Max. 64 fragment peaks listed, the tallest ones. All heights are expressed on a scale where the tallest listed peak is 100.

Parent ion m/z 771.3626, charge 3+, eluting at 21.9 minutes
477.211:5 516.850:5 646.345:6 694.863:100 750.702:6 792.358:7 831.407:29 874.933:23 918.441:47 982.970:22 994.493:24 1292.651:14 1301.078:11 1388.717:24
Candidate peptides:
#1 SLM(+15.99)ESSGSEPPVTPSRYESQK, probability 0.90
Chemical formula: C96H154N26O38S
Theoretical neutral mass: 2311.0638 Da
Precursor error: +0.9 ppm
Share of listed intensity explained: 85%
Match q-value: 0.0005
Species: Arabidopsis thaliana
Neutral mass: 2311.066 Da
Order not shown by the fragments: S1-M3, G7-E9, P11-T13, P14-K21
What each peak is:
994.493  y8
646.345  y11²⁺
1388.717  y12
694.863  y12²⁺
831.407  y15²⁺
874.933  y16²⁺
918.441  y17²⁺
982.970  y18²⁺

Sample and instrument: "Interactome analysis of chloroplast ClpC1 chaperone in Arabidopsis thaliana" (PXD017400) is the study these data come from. The biological source of the sample is Arabidopsis thaliana. Conditions of this sample: material: rosette leaf, StrepTactin affinity eluate. The peptides come from proteins digested with trypsin. Spectrometer: Q Exactive.